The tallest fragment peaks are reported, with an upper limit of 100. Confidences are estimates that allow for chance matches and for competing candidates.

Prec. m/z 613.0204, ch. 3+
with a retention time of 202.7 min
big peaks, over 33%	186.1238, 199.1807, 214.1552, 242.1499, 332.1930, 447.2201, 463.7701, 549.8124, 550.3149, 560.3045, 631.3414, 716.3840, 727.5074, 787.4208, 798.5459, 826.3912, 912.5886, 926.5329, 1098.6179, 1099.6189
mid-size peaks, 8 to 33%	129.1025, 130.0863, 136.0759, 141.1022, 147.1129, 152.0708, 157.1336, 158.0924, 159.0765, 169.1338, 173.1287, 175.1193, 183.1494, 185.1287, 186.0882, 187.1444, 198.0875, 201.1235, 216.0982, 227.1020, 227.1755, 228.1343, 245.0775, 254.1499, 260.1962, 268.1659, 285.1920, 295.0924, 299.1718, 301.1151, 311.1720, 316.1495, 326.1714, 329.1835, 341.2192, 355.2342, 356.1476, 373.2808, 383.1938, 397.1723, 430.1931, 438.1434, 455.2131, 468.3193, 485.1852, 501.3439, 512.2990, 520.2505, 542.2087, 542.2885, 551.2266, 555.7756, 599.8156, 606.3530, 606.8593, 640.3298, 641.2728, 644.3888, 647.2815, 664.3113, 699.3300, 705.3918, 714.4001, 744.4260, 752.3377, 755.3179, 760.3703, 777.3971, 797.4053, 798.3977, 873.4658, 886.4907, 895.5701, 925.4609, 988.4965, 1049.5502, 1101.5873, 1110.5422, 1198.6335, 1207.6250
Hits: {"K(+57.02)VPEEEGVNALIQLIK": "50%", "(+57.02)-KVPEEEGVNALIQLIK": "35%"}
Observed mass: 1836.039 Da
Peak assignments for the first candidate:
b(7): 826.3912
y(8): 912.5886
y(6): 727.5074
y(7): 798.5459
y(1): 147.1129
internal-PEEEG: 542.2087
b(10)^2+: 555.7756
internal-LIQ: 355.2342
y(1)-H2O: 129.1025
internal-PEEEGV: 641.2728
internal-PEE: 356.1476
y(4): 501.3439
b(2): 285.1920
internal-VPE: 326.1714
b(8): 925.4609
internal-PEEE: 485.1852
y(1)-NH3: 130.0863
b(5): 640.3298
y(3): 373.2808
y(2): 260.1962
b(10): 1110.5422
a(7): 798.3977
b(2)-NH3: 268.1659
b(9)^2+: 520.2505
internal-LIQL: 468.3193
internal-VPEE: 455.2131
y(3)^2+: 187.1444
internal-NAL: 299.1718

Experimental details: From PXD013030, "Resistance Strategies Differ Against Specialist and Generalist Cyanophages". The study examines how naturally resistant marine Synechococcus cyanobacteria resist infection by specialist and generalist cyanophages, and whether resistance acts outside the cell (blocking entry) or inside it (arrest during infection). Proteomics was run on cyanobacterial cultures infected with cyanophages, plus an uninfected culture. Conditions of this sample: organism: Synechococcus; treatment: cyanophage infection. Protein cleavage by trypsin. MS2 spectra: HCD, acquired on Q Exactive.